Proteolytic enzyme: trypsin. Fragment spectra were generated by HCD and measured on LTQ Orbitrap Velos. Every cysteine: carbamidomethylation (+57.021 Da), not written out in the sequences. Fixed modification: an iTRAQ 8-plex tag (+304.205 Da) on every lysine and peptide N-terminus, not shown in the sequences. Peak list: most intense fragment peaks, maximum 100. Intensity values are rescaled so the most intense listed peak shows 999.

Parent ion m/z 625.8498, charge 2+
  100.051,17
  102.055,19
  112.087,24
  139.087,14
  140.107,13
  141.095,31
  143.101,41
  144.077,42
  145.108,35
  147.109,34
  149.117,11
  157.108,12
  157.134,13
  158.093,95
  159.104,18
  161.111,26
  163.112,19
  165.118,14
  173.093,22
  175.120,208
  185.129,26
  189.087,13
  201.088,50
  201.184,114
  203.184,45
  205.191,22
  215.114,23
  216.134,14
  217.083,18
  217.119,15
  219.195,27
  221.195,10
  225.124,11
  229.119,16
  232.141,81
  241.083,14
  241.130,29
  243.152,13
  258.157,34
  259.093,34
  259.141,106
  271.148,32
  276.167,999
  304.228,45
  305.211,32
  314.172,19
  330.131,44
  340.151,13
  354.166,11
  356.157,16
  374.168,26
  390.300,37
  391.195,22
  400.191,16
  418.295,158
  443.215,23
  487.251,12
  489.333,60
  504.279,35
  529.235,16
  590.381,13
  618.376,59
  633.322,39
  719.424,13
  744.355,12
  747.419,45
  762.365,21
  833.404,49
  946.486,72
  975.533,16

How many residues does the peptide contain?
Length: 8 residues.

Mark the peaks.
102.055 E immonium; 112.087 R-NH3 immonium; 157.108 y1-H2O; 158.093 y1-NH3; 173.093 int AE-CO; 175.120 y1; 189.087 int DT-CO; 201.088 int AE; 217.083 int DT; 229.119 int LD; 241.083 int EE-H2O; 258.157 y2-H2O; 259.093 int EE; 259.141 y2-NH3; 276.167 y2; 305.211 whole tag; 330.131 int AEE; 374.168 y3-NH3; 390.300 a1; 391.195 y3; 418.295 b1; 443.215 int AEEL; 487.251 y4-NH3; 489.333 b2; 504.279 y4; 590.381 a3; 618.376 b3; 633.322 y5; 719.424 a4; 744.355 y6-H2O; 747.419 b4; 762.365 y6; 833.404 y7; 975.533 b6

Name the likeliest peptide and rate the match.
LAEELDTR
Certainty: near certain

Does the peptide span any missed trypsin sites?
None present.

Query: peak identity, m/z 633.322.
The peak at m/z 633.322 is assigned to y5, which represents the last 5 residues (ELDTR), charge 1+.

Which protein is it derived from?
E3 ubiquitin-protein ligase NEDD4 (Nedd4, Q62940, Rattus norvegicus), residues 351 to 358 (shared; other genes: 1).